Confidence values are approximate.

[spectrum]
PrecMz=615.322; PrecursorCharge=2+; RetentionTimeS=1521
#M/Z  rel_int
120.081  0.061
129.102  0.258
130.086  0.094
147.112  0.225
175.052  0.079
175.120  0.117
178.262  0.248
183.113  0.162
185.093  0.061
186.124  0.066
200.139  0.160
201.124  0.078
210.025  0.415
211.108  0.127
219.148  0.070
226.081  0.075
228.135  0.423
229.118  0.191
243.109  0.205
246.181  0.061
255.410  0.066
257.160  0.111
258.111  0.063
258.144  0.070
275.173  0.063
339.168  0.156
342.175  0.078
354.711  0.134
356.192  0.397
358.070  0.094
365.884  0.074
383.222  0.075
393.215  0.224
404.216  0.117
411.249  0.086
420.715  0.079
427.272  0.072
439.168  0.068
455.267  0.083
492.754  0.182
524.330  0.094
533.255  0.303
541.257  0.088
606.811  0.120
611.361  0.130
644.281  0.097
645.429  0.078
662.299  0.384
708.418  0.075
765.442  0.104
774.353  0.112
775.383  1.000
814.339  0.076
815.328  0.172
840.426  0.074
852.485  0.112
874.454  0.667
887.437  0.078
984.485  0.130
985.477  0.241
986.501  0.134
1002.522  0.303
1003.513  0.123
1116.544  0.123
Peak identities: 147.112 is y1, 275.173 is y2, 404.216 is y3, 533.255 is y4, 662.299 is y5, 775.383 is y6, 874.454 is y7, 1002.522 is y8, 1116.544 is y9, 228.135 is b2, 356.192 is b3, 455.267 is b4, 129.102 is y1-18, 130.086 is y1-17, 257.160 is y2-18, 258.144 is y2-17, 644.281 is y5-18, 984.485 is y8-18, 985.477 is y8-17, 492.754 is y8-18(2+), 211.108 is b2-17, 339.168 is b3-17, 200.139 is a2, 606.811 is precursor-17(2+), 243.109 is int. NQ, 258.111 is int. EQ, 342.175 is int. NQV
Likeliest peptide: LNQVLEEEQK
Certainty: almost certain
PTMs: none
Monoisotopic mass: 1228.6299 Da
Intensity explained: 60%
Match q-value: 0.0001
Protein match: Ubiquinone biosynthesis protein COQ9, mitochondrial (Coq9, Q8K1Z0)

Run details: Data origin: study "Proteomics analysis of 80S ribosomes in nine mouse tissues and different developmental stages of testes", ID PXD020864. In terms of species, the sample is from Mus musculus. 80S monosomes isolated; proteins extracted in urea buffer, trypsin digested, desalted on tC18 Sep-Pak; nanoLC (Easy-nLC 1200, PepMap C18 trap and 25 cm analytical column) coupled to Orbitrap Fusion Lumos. Experimental condition: material: brain; time: adult; extract: 80S ribosome (monosome) proteins. Protease: trypsin. Acquisition: HCD on Orbitrap Fusion Lumos.